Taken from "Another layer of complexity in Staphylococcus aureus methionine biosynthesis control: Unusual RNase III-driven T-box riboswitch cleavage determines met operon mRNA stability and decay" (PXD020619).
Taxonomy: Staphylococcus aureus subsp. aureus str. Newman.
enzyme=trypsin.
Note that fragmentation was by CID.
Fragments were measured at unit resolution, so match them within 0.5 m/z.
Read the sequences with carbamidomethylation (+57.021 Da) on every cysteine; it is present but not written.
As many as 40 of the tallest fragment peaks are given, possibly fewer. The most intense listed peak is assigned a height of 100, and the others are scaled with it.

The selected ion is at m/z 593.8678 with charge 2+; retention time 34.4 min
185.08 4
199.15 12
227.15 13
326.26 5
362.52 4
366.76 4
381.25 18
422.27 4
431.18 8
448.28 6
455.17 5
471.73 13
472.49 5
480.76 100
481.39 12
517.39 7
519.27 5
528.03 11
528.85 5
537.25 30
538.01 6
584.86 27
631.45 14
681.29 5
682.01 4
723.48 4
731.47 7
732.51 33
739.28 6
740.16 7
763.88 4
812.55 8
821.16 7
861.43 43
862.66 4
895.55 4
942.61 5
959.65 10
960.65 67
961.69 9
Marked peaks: y_8²⁺ 480.76; y_8 960.65; y_7 861.43; y_6 732.51; y_9²⁺ 537.25; precursor-H2O²⁺ 584.86; y_3 381.25; y_5 631.45; y_8-H2O²⁺ 471.73; b_2 227.15; a_2 199.15; y_8 isotope 961.69; y_7²⁺ 431.18; y_4 517.39; y_8-H2O 942.61; b_4 455.17; b_3 326.26; y_7-H2O²⁺ 422.27; y_6²⁺ 366.76; y_1 185.08
Candidate peptides:
1. IIVETNK(+8.01)PVR(+10.01) | 0.80
2. LLVETNK(+8.01)PVR(+10.01) | 0.15